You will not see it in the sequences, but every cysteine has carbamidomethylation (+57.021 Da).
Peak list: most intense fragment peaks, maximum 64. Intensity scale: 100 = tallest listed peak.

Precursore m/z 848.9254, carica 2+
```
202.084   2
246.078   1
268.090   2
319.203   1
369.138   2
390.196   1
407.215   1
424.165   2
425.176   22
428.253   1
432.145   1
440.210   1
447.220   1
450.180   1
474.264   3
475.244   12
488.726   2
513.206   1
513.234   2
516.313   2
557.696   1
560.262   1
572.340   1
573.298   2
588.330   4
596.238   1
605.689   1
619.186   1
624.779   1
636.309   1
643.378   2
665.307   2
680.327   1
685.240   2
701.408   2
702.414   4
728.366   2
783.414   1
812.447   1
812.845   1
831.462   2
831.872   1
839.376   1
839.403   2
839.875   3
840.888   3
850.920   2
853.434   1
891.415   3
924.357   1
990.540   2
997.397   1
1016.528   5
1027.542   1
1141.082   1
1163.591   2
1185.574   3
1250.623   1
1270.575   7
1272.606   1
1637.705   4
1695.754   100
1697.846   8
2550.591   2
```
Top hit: LEFGSFWELIGEAAK
ID confidence: good, 90%
Modifications: none; Elemental formula: C81H117N17O23; Share of listed intensity explained: 13%; Cleavages seen: 7 of 14; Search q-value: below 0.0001; Source protein: Protein S100-A14 (S100A14, Q3MHP3); Neutral mass: 1695.836 Da; Residues whose order the peaks leave open: L1-F3, W7-E8, G11-K15
Explained peaks:
390.196 → b3
407.215 → y8-NH3^2
447.220 → b4
475.244 → y5
573.298 → y10-H2O^2
588.330 → y6
701.408 → y7
812.447 → y8-H2O
1016.528 → y9
1163.591 → y10
1250.623 → y11

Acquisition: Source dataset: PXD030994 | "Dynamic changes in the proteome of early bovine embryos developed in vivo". The sample material stems from Bos taurus. Embryo pools lysed, reduced, alkylated and Trypsin/LysC digested with PreOmics iST kit; one embryo-equivalent (~300 ng) on Aurora C18 nanoLC column, 120 min gradient, timsTOF Pro DDA-PASEF; spectral counting quantification. Peptides were produced with trypsin as the protease. What were the spectra measured on? timsTOF Pro.